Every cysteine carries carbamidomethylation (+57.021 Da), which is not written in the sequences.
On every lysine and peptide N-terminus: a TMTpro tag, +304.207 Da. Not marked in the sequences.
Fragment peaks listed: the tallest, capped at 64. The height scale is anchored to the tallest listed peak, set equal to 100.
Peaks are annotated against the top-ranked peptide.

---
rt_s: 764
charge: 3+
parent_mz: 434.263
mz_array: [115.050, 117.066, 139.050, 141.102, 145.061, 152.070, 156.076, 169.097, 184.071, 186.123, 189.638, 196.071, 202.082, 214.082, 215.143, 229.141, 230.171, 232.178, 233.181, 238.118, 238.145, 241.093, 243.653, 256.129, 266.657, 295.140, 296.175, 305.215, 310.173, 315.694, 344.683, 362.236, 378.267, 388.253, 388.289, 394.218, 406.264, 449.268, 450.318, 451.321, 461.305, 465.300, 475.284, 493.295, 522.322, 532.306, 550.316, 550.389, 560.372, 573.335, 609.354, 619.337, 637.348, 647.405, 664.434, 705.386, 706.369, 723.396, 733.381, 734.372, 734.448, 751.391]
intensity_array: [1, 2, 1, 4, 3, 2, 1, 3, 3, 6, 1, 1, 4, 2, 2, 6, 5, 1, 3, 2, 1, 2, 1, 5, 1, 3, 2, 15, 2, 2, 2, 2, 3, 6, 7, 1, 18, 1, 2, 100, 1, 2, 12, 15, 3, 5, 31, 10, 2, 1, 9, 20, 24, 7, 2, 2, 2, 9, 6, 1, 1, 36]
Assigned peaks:
y1 +K: 451.321
y2 +V: 550.389
y3 +N: 664.434
b1 +T: 406.264
b2 +S: 493.295
b3 +G: 550.316
b4 +S: 637.348
b5 +N: 751.391
y3-NH3: 647.405
b2-H2O: 475.284
b3-H2O: 532.306
b4-H2O: 619.337
b5-H2O: 733.381
b5-NH3: 734.372
a1: 378.267
a2: 465.300
a3: 522.322
a4: 609.354
a5: 723.396
internal SG-CO: 117.066
internal SG: 145.061
internal SN-H2O: 184.071
internal SN: 202.082
whole tag: 305.215
Proposed peptide: TSGSNVK, probability 99%
Chemical formula: C43[13C]14H99N11[15N]4O18; Cleavages seen: 6 of 6; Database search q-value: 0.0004; Stretches of unproven order: none

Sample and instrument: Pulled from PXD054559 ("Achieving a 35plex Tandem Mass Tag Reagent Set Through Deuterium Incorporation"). In terms of species, the sample is from Homo sapiens. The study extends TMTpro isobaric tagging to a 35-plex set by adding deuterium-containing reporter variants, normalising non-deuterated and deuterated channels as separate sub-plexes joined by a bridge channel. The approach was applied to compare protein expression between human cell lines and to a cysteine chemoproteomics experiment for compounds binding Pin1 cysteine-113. Experimental condition: material: cells. Proteolysis: trypsin. The fragments were produced by HCD.